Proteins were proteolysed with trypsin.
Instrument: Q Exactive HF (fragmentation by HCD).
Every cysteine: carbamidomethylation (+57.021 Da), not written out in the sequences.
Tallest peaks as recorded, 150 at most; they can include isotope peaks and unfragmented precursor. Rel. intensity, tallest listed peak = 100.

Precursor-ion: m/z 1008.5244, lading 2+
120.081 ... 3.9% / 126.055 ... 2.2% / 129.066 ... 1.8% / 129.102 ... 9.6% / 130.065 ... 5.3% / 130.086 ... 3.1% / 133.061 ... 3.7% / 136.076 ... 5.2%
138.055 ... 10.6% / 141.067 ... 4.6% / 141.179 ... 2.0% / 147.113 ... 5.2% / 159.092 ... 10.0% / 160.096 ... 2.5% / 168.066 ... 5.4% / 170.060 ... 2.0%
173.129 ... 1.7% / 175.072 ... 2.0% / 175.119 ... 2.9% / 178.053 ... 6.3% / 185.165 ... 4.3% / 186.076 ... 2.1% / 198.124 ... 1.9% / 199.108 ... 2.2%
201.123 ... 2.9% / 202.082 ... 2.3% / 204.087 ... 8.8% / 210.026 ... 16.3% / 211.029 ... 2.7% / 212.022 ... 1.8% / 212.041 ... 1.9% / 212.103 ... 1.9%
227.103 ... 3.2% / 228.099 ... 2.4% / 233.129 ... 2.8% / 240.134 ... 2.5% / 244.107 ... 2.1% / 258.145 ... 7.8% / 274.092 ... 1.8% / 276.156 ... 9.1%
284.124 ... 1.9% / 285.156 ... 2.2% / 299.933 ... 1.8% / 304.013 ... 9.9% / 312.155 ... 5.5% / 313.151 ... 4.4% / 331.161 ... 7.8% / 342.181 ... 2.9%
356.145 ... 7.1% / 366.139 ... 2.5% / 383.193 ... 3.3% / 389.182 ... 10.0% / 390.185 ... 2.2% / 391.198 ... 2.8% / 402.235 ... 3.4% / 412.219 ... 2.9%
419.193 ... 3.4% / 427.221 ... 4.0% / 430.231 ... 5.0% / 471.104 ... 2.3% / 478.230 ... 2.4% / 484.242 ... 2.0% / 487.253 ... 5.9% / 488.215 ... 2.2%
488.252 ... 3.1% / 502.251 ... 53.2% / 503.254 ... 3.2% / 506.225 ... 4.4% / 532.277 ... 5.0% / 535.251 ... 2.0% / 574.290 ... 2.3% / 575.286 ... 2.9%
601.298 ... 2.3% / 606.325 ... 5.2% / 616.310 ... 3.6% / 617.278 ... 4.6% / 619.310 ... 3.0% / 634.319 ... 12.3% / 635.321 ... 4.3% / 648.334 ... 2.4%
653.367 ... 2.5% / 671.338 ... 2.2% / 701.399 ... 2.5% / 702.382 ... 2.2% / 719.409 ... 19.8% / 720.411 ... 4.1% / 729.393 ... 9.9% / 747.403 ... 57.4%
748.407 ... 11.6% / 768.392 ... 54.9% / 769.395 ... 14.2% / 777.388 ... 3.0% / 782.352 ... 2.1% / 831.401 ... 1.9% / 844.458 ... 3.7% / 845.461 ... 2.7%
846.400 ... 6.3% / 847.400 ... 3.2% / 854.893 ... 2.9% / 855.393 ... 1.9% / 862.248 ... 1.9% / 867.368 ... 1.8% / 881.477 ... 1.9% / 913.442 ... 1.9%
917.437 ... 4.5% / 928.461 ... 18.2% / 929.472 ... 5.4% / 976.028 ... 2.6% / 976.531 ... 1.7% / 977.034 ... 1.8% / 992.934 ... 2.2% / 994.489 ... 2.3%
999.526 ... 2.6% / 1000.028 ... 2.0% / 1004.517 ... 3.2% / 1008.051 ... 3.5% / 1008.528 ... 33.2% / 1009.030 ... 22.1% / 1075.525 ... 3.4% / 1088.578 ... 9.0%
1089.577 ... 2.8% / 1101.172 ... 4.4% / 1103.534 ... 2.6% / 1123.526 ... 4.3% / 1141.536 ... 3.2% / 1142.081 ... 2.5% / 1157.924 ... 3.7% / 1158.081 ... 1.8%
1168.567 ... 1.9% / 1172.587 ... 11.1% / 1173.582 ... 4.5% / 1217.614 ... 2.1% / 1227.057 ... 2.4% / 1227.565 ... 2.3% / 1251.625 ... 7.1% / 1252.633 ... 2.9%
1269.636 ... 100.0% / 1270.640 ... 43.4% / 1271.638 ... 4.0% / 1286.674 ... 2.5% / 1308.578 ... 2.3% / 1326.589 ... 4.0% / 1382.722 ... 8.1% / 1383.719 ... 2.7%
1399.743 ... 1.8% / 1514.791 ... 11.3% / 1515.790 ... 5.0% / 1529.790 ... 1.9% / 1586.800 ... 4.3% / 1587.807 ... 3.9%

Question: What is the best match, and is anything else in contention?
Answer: KSDVGFLPPFPTLDPEEK
Reliability: 99%

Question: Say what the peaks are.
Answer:
- 1269.636: y11
- 747.403: b7
- 502.251: y4
- 1270.640: y11 isotope
- 719.409: a7
- 928.461: y8
- 634.319: b6
- 748.407: b7 isotope
- 1514.791: b14
- 1172.587: y10
- 729.393: b7-H2O
- 129.102: y1-H2O
- 276.156: y2
- 1088.578: b10
- 1382.722: y12
- 331.161: b3
- 258.145: y2-H2O
- 356.145: int(PEE)
- 1251.625: y11-H2O
- 487.253: b5
- 929.472: y8 isotope
- 147.113: y1
- 606.325: a6
- 1515.790: b14 isotope
- 430.231: b4
- 617.278: y5
- 1173.582: y10 isotope
- 313.151: b3-H2O
- 635.321: b6 isotope
- 1586.800: y14
- 720.411: a7 isotope
- 427.221: int(PTLD)
- 1271.638: y11 2nd isotope
- 120.081: immonium F
- 1587.807: y14 isotope
- 844.458: b8
- 616.310: b6-H2O
- 419.193: int(DVGF)
- 1075.525: y9
- 402.235: a4
- 227.103: int(PE)
- 503.254: y4 isotope
- 130.086: y1-NH3
- 488.252: b5 isotope
- 1252.633: y11-H2O isotope
- 412.219: b4-H2O
- 342.181: int(PPF)
- 1089.577: b10 isotope
- 845.461: b8 isotope
- 1383.719: y12 isotope
- 1286.674: b12
- 653.367: int(PPFPTL)
- 199.108: b2-NH3
- 671.338: int(PFPTLD)
- 484.242: y4-H2O
- 1529.790: y13
- 198.124: b2-H2O

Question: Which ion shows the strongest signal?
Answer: The peak at m/z 1269.636 is y11: the last 11 residues (PPFPTLDPEEK), charge 1+.

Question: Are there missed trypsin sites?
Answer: Missed after K1; count 1.

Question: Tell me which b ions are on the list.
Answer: b3, b4, b5, b6, b7, b8, b10, b12 and b14.